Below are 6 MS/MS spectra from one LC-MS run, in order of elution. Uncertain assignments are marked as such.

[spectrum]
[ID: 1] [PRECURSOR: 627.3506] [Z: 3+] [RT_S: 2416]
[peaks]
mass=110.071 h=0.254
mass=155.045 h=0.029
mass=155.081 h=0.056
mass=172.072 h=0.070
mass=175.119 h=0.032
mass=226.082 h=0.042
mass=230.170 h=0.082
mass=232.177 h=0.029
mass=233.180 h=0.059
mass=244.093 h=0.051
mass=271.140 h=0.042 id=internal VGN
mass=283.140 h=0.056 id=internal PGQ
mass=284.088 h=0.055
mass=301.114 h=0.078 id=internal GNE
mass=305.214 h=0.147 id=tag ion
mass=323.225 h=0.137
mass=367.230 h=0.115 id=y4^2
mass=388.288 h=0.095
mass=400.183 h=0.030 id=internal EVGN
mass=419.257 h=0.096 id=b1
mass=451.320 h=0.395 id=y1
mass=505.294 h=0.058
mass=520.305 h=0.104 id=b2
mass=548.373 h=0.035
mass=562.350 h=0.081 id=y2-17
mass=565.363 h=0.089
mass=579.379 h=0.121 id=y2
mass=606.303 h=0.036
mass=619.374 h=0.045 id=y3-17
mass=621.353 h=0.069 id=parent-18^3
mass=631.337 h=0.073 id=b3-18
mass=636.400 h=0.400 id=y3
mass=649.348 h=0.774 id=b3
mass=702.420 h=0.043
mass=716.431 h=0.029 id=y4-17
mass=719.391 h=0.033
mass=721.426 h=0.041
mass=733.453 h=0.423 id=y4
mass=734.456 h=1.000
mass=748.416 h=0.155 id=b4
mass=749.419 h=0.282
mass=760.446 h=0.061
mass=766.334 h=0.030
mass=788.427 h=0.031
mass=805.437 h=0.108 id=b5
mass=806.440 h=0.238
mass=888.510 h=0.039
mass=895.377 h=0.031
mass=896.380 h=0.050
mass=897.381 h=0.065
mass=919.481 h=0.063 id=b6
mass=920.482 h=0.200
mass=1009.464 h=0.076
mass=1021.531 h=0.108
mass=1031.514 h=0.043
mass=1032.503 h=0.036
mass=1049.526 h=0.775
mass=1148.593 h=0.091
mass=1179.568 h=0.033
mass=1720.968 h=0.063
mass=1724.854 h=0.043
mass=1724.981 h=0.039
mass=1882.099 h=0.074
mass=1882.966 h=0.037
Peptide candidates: {"[+304.2071]-NTEVGNEVPGQK[+304.2071]": 0.99}
Theoretical neutral mass: 1879.0296 Da | Bond coverage: 10 of 11 | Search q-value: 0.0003 | Neutral mass: 1879.030 Da

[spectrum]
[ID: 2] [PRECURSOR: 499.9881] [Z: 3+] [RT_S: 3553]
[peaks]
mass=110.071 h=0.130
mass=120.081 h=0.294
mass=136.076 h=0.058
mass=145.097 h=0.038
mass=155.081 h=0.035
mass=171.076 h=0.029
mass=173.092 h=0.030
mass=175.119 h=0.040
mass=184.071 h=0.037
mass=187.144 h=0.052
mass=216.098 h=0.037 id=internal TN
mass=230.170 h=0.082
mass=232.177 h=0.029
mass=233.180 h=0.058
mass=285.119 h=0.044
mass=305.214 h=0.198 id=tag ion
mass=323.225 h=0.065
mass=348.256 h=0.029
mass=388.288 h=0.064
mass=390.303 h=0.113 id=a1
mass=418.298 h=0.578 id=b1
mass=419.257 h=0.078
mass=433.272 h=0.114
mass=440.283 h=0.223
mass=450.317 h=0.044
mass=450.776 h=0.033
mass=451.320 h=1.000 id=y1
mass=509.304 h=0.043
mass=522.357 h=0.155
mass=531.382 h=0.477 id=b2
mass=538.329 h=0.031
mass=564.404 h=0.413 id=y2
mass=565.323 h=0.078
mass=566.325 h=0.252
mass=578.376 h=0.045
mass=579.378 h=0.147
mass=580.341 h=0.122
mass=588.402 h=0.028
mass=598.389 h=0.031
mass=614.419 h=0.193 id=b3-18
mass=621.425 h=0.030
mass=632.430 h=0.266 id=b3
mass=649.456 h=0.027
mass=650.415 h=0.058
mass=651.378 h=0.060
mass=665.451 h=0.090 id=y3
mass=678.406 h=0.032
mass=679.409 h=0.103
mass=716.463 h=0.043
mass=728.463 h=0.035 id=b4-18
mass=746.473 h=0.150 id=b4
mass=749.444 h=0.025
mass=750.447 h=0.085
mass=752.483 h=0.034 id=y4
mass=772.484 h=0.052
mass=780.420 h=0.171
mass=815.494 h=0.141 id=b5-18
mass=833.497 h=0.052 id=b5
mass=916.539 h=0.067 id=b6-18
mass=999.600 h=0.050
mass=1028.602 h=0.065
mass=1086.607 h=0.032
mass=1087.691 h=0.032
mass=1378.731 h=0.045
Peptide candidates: {"[+304.2071]-IITNSTLK[+304.2071]": 0.99}
Theoretical neutral mass: 1496.9423 Da | Bond coverage: 7 of 7 | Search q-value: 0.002 | From protein: Neurofibromin 1 (Nf1, A0A0G2JWL3) | Neutral mass: 1496.942 Da

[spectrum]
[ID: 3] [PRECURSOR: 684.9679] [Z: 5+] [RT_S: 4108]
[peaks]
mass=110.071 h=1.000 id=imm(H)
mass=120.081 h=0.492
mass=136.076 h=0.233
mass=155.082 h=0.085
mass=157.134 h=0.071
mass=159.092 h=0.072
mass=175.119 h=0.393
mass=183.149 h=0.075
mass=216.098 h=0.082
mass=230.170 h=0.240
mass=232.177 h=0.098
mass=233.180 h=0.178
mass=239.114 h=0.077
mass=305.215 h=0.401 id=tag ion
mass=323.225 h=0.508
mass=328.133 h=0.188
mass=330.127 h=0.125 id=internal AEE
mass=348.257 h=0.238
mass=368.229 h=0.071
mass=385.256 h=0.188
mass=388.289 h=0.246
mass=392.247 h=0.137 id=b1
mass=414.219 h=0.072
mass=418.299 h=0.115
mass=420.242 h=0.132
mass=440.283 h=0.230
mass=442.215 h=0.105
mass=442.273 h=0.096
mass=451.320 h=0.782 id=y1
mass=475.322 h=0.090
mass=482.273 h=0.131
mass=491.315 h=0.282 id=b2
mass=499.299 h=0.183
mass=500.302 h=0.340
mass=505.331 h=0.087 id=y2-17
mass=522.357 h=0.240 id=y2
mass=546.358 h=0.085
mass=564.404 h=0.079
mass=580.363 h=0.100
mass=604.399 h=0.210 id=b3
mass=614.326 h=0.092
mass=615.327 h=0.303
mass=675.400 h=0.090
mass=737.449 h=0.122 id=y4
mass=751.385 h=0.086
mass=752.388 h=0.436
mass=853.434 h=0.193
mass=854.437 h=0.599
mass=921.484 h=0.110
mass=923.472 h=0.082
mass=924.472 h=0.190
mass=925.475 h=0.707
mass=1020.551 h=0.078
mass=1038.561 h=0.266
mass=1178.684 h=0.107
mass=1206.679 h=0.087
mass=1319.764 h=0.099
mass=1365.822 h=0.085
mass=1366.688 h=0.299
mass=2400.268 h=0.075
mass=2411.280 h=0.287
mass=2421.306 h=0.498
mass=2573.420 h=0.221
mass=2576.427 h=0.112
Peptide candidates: {"[+304.2071]-SVLSQAEEATVGHTEEATVIQAQSQAK[+304.2071]": 0.60, "something unlisted": 0.40}
Neutral mass: 3419.803 Da

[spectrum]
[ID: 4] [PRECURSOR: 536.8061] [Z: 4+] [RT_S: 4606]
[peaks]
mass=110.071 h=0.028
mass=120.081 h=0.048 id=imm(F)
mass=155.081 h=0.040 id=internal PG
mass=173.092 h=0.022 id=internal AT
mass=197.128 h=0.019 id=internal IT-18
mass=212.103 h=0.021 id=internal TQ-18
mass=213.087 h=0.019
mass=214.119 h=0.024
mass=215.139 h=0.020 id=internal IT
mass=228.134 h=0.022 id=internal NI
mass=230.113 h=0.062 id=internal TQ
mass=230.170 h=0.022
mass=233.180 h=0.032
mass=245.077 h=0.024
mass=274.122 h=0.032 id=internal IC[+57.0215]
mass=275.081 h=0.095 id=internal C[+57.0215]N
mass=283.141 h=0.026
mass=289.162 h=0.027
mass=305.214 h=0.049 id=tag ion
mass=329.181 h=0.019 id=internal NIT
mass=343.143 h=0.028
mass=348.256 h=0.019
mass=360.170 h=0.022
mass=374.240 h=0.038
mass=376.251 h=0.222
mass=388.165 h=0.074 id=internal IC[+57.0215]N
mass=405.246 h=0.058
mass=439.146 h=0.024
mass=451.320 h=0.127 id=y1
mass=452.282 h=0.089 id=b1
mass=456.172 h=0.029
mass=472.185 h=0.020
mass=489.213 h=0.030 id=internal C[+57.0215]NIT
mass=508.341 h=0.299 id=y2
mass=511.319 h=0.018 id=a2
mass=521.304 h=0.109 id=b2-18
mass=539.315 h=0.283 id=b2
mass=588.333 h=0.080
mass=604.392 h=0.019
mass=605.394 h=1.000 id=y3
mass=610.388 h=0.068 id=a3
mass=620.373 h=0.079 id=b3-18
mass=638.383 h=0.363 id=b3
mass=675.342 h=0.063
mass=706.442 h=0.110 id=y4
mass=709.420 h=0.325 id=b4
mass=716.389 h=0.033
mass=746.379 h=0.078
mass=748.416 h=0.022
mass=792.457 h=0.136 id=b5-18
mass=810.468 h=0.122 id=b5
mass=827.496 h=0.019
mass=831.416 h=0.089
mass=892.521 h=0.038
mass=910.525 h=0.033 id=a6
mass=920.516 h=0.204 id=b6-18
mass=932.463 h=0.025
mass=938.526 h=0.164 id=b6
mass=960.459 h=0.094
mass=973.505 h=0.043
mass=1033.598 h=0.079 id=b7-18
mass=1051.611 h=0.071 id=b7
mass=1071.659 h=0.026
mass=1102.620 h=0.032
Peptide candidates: {"[+304.2071]-FSVATQIC[+57.0215]NITPGK[+304.2071]": 0.99}
Theoretical neutral mass: 2143.1957 Da | Bond coverage: 11 of 13 | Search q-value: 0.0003 | Neutral mass: 2143.195 Da

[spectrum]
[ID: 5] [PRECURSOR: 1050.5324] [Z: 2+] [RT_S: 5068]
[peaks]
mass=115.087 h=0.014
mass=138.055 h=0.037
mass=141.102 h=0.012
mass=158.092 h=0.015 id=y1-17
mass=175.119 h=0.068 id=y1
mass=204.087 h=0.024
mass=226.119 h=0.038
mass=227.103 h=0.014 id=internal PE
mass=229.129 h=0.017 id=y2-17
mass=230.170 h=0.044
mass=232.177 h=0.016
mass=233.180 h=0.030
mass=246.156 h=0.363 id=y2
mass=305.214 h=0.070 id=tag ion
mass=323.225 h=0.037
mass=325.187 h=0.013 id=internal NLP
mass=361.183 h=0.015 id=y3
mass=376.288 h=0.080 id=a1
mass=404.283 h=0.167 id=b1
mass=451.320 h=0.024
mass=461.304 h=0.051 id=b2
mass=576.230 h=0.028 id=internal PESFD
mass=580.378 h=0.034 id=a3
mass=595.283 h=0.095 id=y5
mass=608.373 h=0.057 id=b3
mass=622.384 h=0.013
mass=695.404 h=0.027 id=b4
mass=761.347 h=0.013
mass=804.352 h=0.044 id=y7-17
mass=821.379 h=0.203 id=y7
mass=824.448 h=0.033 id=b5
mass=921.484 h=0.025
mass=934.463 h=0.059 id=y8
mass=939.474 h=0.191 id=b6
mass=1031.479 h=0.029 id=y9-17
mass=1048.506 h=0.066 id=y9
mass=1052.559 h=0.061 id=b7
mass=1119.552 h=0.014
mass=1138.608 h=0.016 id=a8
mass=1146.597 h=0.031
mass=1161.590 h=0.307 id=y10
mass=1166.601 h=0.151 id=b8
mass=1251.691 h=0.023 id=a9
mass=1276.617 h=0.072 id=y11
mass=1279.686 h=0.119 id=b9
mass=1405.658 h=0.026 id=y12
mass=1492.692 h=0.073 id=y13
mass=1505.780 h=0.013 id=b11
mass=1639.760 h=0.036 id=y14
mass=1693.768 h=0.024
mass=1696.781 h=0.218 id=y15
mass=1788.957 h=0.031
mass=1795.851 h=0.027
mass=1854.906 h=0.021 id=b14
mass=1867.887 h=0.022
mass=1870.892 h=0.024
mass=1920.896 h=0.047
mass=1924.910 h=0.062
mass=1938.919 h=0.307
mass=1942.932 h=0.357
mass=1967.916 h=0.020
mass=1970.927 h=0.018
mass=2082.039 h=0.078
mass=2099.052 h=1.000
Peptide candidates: {"[+304.2071]-VGFSEDINLPESFDAR": 0.99}
Theoretical neutral mass: 2099.0496 Da | Bond coverage: 13 of 15 | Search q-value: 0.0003 | Neutral mass: 2099.050 Da

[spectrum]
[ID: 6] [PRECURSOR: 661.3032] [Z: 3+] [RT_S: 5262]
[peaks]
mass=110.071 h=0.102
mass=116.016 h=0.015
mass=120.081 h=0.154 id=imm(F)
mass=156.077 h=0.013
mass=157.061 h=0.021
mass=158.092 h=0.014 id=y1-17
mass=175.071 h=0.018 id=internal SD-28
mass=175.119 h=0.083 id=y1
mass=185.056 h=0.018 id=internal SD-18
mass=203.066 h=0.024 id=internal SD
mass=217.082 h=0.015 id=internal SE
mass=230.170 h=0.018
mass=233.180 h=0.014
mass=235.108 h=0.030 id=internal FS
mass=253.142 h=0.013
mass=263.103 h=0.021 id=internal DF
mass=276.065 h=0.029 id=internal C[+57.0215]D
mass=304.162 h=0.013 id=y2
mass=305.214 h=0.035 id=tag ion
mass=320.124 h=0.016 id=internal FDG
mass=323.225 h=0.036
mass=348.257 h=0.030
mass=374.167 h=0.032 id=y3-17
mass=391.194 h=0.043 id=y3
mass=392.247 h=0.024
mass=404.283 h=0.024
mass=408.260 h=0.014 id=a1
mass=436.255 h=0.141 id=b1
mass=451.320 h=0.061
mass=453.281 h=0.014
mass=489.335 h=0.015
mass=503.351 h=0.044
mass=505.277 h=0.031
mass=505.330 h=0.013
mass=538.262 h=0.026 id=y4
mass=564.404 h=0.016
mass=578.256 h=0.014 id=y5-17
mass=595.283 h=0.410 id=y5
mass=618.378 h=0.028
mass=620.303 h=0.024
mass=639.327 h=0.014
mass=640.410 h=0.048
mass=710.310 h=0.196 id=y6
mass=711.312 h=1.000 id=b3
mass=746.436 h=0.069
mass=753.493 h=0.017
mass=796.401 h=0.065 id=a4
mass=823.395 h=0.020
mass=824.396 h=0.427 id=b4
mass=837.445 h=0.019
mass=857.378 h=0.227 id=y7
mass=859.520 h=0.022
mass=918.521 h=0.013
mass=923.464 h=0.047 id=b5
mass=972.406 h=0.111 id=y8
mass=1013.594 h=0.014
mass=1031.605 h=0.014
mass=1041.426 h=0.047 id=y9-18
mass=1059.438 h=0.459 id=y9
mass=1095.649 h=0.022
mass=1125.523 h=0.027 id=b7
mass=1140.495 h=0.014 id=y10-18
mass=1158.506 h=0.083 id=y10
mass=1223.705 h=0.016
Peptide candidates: {"[+304.2071]-MC[+57.0215]DLVSDFDGFSER": 0.99}
Theoretical neutral mass: 1980.8882 Da | Bond coverage: 12 of 13 | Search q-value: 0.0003 | From protein: Adenylosuccinate synthetase isozyme 2 (Adss2, A6JGD7) | Neutral mass: 1980.888 Da

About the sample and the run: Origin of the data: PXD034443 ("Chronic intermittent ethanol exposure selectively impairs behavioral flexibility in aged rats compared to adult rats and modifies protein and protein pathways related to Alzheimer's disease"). Derived from Rattus norvegicus. Sample details: material: hippocampus; time: aged (70 weeks old at start); tmt mix: ethanol gavage and water gavage rats; fraction: 18. The digest was prepared with trypsin. Instrument: Q Exactive HF.